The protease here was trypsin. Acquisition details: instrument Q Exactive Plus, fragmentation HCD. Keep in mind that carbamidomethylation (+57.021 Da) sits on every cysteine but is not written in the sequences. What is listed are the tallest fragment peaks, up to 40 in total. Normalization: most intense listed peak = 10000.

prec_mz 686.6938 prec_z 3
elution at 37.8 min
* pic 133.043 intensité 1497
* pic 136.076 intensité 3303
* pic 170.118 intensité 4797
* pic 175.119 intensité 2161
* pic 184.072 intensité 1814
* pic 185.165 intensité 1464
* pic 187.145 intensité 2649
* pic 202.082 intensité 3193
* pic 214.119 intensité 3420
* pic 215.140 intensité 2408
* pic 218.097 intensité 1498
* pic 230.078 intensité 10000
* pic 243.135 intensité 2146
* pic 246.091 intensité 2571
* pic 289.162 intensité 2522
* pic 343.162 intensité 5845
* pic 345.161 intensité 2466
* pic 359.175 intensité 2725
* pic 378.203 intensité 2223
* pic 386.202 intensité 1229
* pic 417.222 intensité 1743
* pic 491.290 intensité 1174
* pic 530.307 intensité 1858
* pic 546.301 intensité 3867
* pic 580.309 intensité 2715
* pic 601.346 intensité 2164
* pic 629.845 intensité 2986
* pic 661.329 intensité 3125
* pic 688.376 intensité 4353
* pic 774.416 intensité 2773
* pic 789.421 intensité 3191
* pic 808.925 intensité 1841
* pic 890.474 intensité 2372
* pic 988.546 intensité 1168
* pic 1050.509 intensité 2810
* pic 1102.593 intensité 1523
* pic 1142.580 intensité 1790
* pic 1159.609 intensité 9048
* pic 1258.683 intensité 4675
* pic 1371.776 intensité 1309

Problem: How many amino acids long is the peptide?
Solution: The peptide is 17 residues long.

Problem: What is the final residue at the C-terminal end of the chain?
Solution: Arginine (R)

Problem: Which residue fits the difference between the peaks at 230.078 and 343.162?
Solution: Subtraction gives 113.084, which matches the residue mass of leucine or isoleucine (L/I) (113.084).

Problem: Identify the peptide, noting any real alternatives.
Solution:
1. NDIVNMLVGNK[hydroxyisobutyryl]IDKENR | probable, 90%

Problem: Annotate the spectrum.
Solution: 175.12 [y1+]; 202.08 [a2+]; 214.12 [int(VN)]; 218.10 [int(NM-CO)]; 230.08 [b2+]; 246.09 [int(NM)]; 289.16 [y2+]; 343.16 [b3+]; 345.16 [int(VNM)]; 359.18 [int(NML)]; 386.20 [int(GNK[hydroxyisobutyryl])]; 546.30 [y4+]; 580.31 [y9++]; 629.85 [y10++]; 661.33 [y5+]; 774.42 [y6+]; 808.93 [y13++]; 988.55 [y7+]; 1102.59 [y8+]; 1142.58 [y9-NH3+]; 1159.61 [y9+]; 1258.68 [y10+]; 1371.78 [y11+]

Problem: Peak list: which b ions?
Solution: b2 and b3.